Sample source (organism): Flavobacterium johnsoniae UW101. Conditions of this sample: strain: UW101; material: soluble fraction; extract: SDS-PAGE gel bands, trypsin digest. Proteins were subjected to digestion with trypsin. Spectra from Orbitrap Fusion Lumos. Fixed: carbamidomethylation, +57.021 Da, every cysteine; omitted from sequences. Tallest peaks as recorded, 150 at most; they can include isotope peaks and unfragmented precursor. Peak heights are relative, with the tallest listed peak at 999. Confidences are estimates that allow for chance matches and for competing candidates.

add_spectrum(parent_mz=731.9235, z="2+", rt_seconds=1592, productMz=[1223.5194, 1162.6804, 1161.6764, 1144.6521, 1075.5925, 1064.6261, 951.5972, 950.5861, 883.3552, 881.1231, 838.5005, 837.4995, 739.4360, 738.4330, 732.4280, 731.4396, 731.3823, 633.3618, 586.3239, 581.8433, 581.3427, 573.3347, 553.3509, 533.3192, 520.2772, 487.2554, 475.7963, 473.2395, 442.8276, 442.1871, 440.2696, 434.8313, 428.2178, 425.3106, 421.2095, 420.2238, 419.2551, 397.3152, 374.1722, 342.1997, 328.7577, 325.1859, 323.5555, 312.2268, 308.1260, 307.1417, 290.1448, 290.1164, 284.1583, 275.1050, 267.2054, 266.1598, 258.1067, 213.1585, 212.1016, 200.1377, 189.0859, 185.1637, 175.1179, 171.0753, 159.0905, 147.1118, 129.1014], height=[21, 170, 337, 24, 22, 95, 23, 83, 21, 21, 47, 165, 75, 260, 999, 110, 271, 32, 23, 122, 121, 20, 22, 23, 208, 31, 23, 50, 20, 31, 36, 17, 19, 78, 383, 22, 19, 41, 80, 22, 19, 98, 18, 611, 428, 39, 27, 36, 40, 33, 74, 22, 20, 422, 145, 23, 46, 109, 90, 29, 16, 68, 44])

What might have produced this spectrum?
STIPNLVGQIHKR, 99%

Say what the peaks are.
171.0753  b2-H2O+
175.1179  y1+
189.0859  b2+
284.1583  b3-H2O+
325.1859  IPN internal
419.2551  y7++
440.2696  y3+
475.7963  y8++
553.3509  y4+
581.3427  y10++
581.8433  y10++ iso1
738.4330  y6+
739.4360  y6+ iso1
837.4995  y7+
838.5005  y7+ iso1
950.5861  y8+
951.5972  y8+ iso1
1064.6261  y9+
1144.6521  y10-NH3+
1161.6764  y10+
1162.6804  y10+ iso1

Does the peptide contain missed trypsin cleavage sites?
The sequence shows 1: after K12.

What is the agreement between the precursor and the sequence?
Compared with the calculated m/z (731.9281), the error amounts to -6.2 ppm.

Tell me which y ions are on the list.
y1, y3, y4, y6, y7, y8, y9 and y10.

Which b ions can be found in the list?
b2.